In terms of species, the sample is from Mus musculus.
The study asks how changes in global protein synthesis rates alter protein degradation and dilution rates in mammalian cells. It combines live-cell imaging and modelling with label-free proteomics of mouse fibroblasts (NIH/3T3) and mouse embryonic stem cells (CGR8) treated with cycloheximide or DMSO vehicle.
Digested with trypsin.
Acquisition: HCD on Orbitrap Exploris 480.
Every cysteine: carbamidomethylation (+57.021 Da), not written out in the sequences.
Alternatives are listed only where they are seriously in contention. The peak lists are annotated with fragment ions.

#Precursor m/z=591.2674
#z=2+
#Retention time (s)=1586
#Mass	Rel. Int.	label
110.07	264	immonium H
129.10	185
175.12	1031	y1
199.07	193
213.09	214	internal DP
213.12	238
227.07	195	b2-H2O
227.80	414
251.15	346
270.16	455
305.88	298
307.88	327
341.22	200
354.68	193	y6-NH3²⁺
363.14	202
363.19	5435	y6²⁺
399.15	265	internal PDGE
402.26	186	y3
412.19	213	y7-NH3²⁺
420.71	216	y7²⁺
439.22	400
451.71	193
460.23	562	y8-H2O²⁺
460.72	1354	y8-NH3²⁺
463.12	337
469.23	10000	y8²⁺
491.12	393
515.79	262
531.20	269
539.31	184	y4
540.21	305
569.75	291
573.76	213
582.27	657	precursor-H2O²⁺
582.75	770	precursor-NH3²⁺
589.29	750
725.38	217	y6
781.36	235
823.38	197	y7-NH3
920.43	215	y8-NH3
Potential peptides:
* EDPDGEHARR, confident
Share of listed intensity explained: 77%; Bonds covered: 6 of 9; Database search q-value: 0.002; Protein match: Heterogeneous nuclear ribonucleoprotein M (Hnrnpm, Q9D0E1); Position in protein: 145-154; Residues the ladder does not order: E1-D2, G5-E6, A8-R9